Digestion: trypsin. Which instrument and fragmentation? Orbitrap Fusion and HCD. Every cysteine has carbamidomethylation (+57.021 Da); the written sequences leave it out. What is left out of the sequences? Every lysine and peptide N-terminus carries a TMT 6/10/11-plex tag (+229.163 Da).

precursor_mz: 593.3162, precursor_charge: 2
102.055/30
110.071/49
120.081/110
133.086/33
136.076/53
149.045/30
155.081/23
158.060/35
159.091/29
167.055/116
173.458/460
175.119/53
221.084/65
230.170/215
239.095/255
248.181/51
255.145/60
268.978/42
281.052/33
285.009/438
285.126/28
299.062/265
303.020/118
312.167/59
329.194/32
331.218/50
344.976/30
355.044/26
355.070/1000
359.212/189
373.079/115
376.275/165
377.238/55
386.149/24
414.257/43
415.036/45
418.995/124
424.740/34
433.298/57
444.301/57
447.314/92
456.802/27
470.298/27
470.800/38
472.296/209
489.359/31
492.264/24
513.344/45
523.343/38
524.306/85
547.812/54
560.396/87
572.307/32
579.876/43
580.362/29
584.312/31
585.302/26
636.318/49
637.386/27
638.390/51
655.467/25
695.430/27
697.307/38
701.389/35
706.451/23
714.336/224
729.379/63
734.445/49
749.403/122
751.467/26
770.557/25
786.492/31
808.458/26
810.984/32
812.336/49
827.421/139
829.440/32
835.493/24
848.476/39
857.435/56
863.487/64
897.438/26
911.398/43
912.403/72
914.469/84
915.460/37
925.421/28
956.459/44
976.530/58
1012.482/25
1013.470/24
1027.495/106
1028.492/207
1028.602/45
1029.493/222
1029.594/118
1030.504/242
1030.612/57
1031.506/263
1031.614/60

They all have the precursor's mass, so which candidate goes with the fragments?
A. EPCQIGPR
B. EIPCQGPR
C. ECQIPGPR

Answer: B
Matched b and y ions: 6 for A, 9 for B and 6 for C.

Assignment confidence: 0.99
Matched peaks: 175.119 y1, 329.194 y3, 714.336 y6, 827.421 y7, 359.212 b1, 472.296 b2, 729.379 b4, 857.435 b5, 914.469 b6, 255.145 y2-NH3, 312.167 y3-NH3, 697.307 y6-NH3, 897.438 b6-NH3, 331.218 a1, 444.301 a2, 701.389 a4, 829.440 a5, 584.312 prec-H2O++, 102.055 Imm-E, 230.170 tag ion